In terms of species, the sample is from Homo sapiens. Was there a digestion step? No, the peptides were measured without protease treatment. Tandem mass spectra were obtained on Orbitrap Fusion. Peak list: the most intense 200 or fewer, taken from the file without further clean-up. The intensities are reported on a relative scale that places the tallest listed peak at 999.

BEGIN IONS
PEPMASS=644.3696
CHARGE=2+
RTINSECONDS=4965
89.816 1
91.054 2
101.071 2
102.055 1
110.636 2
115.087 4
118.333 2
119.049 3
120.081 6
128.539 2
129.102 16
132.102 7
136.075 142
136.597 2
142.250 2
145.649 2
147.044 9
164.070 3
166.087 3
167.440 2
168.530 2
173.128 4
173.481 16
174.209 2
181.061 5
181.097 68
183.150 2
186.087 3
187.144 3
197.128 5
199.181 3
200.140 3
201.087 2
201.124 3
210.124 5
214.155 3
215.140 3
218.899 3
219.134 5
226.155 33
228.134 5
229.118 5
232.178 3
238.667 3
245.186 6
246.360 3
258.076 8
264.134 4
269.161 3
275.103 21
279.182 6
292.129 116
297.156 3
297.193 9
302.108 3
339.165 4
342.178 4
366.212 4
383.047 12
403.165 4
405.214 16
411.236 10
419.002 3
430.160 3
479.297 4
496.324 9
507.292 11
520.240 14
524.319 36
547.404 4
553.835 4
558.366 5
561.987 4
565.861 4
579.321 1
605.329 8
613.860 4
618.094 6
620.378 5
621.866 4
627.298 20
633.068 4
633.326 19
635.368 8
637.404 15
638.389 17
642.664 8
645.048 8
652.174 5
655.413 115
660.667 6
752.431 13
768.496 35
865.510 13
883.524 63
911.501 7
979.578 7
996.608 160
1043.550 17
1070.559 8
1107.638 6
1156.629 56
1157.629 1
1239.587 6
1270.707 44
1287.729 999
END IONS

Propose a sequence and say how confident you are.
YQLDLPKANLL
P(correct): 0.99

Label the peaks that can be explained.
ion	m/z
immonium Q	101.071
y1	132.102
immonium Y	136.075
y2	245.186
a2	264.134
b2-NH3	275.103
b2	292.129
int PKA	297.193
b3	405.214
int PKAN	411.236
b4	520.240
int PKANL	524.319
y10-H2O^2	553.835
y5	558.366
a5	605.329
b5	633.326
prec-H2O^2	635.368
y6-NH3	638.389
y6	655.413
y7	768.496
y8-H2O	865.510
y8	883.524
b8-H2O	911.501
y9-NH3	979.578
y9	996.608
b9	1043.550
y10-NH3	1107.638
b10	1156.629
b10 iso1	1157.629
prec	1287.729